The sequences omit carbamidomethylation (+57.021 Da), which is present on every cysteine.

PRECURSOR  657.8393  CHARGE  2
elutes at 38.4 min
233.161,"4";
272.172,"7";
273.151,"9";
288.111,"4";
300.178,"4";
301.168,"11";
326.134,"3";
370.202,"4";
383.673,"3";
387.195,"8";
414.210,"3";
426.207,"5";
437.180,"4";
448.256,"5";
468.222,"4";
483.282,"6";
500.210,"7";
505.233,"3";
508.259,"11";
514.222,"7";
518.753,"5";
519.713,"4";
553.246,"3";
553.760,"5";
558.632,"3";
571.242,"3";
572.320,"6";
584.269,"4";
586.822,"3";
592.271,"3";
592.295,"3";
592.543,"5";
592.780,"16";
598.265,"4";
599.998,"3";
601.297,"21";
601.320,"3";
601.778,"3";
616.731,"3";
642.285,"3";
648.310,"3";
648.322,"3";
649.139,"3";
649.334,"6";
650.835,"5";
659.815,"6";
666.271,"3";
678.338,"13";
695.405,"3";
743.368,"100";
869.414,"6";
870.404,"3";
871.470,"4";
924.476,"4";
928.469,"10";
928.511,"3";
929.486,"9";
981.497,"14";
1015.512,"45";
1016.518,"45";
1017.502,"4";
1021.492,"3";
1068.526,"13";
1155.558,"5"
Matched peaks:
- 743.37: y(6)
- 871.47: y(7)
- 928.47: y(8)
- 1015.51: y(9)
- 508.26: y(9) 2+
- 601.30: y(10) 2+
- 387.20: b(3)
- 572.32: b(5)
- 592.30: y(10)-H2O 2+
- 592.78: y(10)-NH3 2+
- 426.21: b(4)-H2O
- 272.17: a(2)
- 649.33: precursor-NH3 2+
- 273.15: SGK internal
- 370.20: SGKP internal
- 468.22: PPLC internal
- 500.21: PLCE internal
- 1016.52: y(9) iso1
Peptide candidates:
1. IWSGKPPLCEK	75%
2. IWSGKPPICEK	20%
The I/L forms fit the peaks equally well.
Measured neutral mass: 1313.664 Da

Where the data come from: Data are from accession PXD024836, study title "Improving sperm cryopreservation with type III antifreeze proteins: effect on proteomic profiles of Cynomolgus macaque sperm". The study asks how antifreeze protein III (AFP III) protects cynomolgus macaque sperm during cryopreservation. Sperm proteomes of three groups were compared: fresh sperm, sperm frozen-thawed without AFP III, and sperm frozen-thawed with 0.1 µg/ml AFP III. Conditions of this sample: organism: Macaca fascicularis; material: sperm. Proteins were proteolysed with trypsin. The peptides were measured on timsTOF Pro.